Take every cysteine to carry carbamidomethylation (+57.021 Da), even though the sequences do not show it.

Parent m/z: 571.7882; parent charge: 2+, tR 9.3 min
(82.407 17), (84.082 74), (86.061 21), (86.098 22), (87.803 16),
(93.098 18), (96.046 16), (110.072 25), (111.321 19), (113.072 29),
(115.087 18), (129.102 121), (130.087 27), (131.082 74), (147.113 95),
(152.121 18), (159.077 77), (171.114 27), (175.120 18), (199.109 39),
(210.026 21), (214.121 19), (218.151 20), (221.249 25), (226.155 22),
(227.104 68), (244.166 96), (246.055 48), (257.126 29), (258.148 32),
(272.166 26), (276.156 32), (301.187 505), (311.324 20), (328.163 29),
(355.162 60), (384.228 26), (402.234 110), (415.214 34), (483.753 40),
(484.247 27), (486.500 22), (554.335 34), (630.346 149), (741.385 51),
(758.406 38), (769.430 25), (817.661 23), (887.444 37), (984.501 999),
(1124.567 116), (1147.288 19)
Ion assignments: 147.113 y1 +K | 276.156 y2 +E | 630.346 y5 +PKE | 758.406 y6 +Q | 887.444 y7 +E | 984.501 y8 +P | 159.077 b2 +GT | 129.102 y1-H2O | 130.087 y1-NH3 | 258.148 y2-H2O | 741.385 y6-NH3 | 483.753 y8-H2O++ | 131.082 a2 | 171.114 TP-CO internal | 199.109 TP internal | 226.155 PK internal | 227.104 PE internal | 355.162 PEQ internal | 84.082 imm(K-NH3)
Best candidate: GTPEQPKEEK (0.99)
Modified residues: none | Elemental formula: C48H79N13O19 | Calculated monoisotopic mass: 1141.5615 Da | Precursor error: +0.3 ppm | Share of listed intensity explained: 58% | Neutral mass: 1141.562 Da

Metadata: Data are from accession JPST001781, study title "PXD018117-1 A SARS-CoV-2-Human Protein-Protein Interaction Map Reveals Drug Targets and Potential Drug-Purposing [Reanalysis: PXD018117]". The protease here was trypsin. Acquisition instrument: Q Exactive Plus.